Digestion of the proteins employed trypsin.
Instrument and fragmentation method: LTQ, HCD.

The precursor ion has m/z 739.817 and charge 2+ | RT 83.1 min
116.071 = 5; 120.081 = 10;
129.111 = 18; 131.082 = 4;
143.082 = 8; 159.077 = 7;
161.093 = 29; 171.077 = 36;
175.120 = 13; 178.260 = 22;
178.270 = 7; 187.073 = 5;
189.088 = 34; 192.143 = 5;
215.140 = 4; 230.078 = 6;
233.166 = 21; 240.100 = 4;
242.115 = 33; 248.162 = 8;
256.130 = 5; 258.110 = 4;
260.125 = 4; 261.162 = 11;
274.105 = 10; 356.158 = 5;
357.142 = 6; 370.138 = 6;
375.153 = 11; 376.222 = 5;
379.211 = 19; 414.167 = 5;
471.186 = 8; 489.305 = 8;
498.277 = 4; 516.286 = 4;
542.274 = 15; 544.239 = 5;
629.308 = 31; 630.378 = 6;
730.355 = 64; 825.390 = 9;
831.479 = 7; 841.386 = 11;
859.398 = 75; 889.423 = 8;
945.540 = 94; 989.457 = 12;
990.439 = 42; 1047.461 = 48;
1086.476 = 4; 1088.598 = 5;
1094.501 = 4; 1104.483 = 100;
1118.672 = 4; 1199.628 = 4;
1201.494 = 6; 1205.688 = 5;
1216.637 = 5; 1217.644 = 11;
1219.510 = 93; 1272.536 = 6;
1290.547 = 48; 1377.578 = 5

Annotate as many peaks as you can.
175.120 y1 +R; 379.211 y3 +GF; 542.274 y4 +Y; 629.308 y5 +S; 730.355 y6 +T; 859.398 y7 +E; 990.439 y8 +M; 1047.461 y9 +G; 1104.483 y10 +G; 1219.510 y11 +D; 1290.547 y12 +A; 1377.578 y13 +S; 189.088 b2 +TS; 260.125 b3 +A; 375.153 b4 +D; 841.386 y7-H2O; 1086.476 y10-H2O; 1201.494 y11-H2O; 1272.536 y12-H2O; 171.077 b2-H2O; 242.115 b3-H2O; 357.142 b4-H2O; 414.167 b5-H2O; 471.186 b6-H2O; 161.093 a2; 131.082 internal SA-CO; 159.077 internal SA; 187.073 internal AD; 230.078 internal DGG; 274.105 internal SAD; 120.081 imm. F

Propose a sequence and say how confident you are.
1) TSADGGMETSYGFR, 0.99

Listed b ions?
b2, b3 and b4.

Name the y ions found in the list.
y1, y3, y4, y5, y6, y7, y8, y9, y10, y11, y12 and y13.